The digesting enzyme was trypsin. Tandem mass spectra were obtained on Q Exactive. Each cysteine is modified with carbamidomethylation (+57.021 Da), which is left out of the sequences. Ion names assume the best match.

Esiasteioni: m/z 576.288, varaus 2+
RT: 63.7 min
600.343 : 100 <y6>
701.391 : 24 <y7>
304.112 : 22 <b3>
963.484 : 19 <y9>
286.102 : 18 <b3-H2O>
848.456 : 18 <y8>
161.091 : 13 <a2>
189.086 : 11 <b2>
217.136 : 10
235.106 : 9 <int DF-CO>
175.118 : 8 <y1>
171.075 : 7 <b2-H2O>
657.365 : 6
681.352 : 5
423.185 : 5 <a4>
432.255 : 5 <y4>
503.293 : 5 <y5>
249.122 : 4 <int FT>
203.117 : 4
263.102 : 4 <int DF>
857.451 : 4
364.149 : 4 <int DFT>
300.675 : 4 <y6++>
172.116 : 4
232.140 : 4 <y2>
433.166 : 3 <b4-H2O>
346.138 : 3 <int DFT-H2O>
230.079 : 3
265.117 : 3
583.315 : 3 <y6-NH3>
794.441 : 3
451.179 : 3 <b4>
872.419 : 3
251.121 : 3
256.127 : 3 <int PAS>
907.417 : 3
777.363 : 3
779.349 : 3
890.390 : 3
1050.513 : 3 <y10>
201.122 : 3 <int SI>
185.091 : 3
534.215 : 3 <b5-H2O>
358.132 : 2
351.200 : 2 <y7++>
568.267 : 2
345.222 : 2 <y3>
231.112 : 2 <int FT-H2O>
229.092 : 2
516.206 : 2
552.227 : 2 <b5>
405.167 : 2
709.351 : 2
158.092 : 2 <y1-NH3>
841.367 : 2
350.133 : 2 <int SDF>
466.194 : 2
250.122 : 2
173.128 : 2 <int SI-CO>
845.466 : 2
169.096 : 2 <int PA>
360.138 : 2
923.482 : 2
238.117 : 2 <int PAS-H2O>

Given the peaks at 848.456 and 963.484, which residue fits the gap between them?
Subtraction gives 115.028, which matches the residue mass of aspartate (D) (115.027).

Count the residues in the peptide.
A total of 11 residues.

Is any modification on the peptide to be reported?
Negative.

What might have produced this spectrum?
- TSDFTPASIGR (high)